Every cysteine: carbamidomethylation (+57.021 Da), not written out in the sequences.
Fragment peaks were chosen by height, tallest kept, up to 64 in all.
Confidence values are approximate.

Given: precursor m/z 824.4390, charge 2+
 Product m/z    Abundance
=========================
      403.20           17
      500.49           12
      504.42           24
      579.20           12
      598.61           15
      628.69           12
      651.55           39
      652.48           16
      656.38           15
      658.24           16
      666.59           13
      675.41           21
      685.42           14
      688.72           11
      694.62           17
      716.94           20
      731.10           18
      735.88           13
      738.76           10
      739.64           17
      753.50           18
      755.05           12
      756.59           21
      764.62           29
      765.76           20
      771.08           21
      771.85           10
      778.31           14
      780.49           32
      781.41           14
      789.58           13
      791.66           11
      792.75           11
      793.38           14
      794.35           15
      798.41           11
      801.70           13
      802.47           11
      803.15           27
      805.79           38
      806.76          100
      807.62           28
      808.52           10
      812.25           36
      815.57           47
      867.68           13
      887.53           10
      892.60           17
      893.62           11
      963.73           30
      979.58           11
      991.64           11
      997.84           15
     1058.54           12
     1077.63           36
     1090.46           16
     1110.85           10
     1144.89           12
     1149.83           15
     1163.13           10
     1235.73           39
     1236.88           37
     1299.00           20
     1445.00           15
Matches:
1. ADLLSANAQIFTAQGK | 99%
Mods: none; Molecular formula: C72H118N20O24; Calculated mass: 1646.8628 Da; Neutral mass: 1646.863 Da; Order taken from the database: A1-L4, A13-K16
What each peak is: 403.20 y4, 500.49 b5, 504.42 y5, 651.55 y6, 652.48 y6 13C, 685.42 b7, 756.59 b8, 764.62 y7, 815.57 parent-18^2, 892.60 y8, 893.62 y8 13C, 963.73 y9, 979.58 b10-18, 997.84 b10, 1077.63 y10, 1144.89 b11, 1235.73 y12, 1236.88 y12 13C, 1445.00 b14 or y14-17

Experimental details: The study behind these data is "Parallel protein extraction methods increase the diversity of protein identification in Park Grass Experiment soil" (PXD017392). The protease here was trypsin. Mass spectrometer: LTQ Orbitrap. Fragment tolerance: 0.5 m/z.